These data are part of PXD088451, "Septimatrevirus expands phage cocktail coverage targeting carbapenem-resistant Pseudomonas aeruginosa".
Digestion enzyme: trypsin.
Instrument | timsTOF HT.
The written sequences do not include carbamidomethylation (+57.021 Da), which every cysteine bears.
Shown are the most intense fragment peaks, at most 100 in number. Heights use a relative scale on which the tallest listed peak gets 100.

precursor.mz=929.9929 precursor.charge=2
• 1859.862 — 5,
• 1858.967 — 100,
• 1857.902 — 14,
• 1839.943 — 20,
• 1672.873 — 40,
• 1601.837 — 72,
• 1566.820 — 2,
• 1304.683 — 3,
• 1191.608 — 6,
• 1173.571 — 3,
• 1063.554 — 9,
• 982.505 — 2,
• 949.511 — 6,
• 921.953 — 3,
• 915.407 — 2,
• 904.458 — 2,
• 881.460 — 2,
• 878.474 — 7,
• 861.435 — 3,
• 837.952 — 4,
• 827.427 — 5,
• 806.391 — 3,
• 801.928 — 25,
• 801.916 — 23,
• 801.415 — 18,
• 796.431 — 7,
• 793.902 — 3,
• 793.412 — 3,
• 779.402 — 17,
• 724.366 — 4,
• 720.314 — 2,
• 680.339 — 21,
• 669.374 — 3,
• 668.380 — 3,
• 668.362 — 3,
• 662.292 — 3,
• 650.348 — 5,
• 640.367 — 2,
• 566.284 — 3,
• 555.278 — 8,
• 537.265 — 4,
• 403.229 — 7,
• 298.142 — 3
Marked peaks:
  298.142 int. APE
  403.229 y4
  537.265 b6-H2O
  555.278 b6
  566.284 y5
  640.367 a7
  650.348 b7-H2O
  668.362 b7
  680.339 y6
  779.402 y7
  796.431 b8
  801.415 y15^2+
  801.916 y15^2+ M+1
  861.435 y8-NH3
  878.474 y8
  949.511 y9
  1063.554 y10
  1191.608 y11
  1304.683 y12
  1601.837 y15
  1672.873 y16
  1858.967 p
Leading candidate: SVAPEAIQNAVVNYAQGK (confident)
Monoisotopic mass: 1857.9585 Da
Precursor error: +6.9 ppm
Intensity explained: 77%
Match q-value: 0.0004
Source protein: Baseplate protein J-like barrel domain-containing protein (A0A6M4B7M4)
Peptide ends: one end was not made by the enzyme
Stretches of unproven order: S1-V2, P4-A6, A15-K18